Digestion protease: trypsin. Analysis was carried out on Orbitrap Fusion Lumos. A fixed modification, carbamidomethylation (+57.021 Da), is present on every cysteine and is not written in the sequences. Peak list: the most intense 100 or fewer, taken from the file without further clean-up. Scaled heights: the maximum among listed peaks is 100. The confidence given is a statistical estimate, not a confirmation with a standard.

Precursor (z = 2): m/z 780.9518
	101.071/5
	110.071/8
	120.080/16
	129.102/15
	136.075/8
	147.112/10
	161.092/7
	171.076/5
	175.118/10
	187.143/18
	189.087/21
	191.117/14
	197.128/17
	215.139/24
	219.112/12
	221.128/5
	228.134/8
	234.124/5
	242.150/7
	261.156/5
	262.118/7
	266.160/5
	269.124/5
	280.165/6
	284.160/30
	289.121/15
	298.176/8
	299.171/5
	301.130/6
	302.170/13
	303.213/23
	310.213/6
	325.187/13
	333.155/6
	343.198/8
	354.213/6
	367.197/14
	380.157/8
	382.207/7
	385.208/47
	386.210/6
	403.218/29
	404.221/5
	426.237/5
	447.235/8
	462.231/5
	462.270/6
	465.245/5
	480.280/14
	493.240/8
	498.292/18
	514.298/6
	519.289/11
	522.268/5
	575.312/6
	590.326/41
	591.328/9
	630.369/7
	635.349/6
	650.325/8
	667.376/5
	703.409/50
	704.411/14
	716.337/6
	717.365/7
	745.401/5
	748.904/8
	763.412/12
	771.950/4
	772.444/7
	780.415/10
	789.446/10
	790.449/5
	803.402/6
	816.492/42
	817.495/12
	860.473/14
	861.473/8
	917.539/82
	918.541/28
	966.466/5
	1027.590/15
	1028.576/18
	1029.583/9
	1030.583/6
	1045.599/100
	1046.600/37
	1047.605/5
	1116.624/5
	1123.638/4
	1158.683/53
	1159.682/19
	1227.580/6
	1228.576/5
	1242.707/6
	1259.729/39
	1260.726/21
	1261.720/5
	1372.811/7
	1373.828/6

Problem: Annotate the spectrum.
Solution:
- 1045.599: y9
- 917.539: y8
- 1158.683: y10
- 703.409: y6
- 385.208: b4-H2O
- 816.492: y7
- 590.326: y5
- 1259.729: y11
- 1046.600: y9 13C
- 284.160: b3-H2O
- 403.218: b4
- 918.541: y8 13C
- 215.139: int. TL
- 303.213: y2
- 1260.726: y11 13C
- 189.087: b2
- 1159.682: y10 13C
- 1028.576: y9-NH3
- 498.292: b5-H2O
- 187.143: int. TL-CO
- 197.128: int. TL-H2O
- 129.102: y1-H2O
- 1027.590: y9-H2O
- 704.411: y6 13C
- 302.170: b3
- 325.187: int. TLQ-H2O
- 817.495: y7 13C
- 519.289: y4
- 147.112: y1
- 1029.583: y9-NH3 13C
- 591.328: y5 13C
- 343.198: int. TLQ
- 1372.811: y12
- 242.150: int. LQ
- 161.092: a2
- 630.369: y11 2+
- 772.444: p-NH3 2+
- 1030.583: y9-NH3 13C2
- 514.298: y9-H2O 2+
- 386.210: b4-H2O 13C
- 1242.707: y11-NH3
- 745.401: b7
- 101.071: Imm-Q
- 1261.720: y11 13C2
- 171.076: b2-H2O
- 404.221: b4 13C
- 1047.605: y9 13C2
- 771.950: p-H2O 2+

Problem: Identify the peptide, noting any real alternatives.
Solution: STLTLQTLLATDRK - 99%
Apparently also in the isolation window: AFINFYEQVYHK, charge 2, m/z 779.89; its peaks: b2 219.112, y3 447.235, y6 803.402, y7 966.466, y9 1227.580